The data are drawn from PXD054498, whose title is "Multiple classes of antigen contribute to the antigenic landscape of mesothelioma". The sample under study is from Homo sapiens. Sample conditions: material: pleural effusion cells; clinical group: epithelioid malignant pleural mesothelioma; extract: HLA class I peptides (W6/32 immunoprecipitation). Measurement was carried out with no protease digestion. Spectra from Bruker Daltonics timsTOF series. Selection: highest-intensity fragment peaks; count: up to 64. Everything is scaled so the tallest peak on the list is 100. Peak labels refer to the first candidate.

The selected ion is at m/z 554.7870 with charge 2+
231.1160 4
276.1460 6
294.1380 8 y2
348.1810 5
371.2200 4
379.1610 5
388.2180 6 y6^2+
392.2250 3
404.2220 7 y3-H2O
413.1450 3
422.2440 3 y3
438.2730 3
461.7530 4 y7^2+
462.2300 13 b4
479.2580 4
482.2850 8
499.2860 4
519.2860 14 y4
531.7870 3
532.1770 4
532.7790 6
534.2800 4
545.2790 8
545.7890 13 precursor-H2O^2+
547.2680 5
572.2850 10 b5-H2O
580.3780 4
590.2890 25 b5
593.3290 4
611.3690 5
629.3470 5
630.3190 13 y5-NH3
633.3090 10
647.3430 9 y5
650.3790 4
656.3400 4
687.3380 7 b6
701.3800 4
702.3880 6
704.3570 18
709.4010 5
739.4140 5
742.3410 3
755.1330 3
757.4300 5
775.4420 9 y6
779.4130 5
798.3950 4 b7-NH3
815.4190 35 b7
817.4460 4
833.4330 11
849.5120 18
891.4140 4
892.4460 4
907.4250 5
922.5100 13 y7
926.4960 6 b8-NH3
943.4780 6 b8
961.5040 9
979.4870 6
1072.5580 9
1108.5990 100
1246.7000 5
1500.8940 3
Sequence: GEFKQPKQF - high
Chemical formula: C52H77N13O14
Precursor error: -10.7 ppm
Intensity explained: 37%
Species: Homo sapiens
Precursor neutral mass: 1107.559 Da
Residues whose order the peaks leave open: G1-E2